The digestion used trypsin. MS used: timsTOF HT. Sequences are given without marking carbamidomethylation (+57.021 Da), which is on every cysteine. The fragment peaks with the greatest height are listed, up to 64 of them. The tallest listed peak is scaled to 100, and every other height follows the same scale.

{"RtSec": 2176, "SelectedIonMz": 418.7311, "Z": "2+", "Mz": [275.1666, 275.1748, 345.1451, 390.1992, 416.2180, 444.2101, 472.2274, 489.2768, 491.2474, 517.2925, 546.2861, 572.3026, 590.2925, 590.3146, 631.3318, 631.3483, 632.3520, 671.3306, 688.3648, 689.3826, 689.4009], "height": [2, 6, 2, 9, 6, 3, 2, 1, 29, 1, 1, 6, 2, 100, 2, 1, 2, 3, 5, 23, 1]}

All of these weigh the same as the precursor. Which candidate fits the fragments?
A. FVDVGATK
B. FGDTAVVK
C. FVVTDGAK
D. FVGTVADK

FVVTDGAK, labeled C.

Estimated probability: 0.99
Explained peaks: 275.1748 is y(3), 390.1992 is y(4), 491.2474 is y(5), 572.3026 is y(6)-H2O, 590.3146 is y(6), 689.3826 is y(7)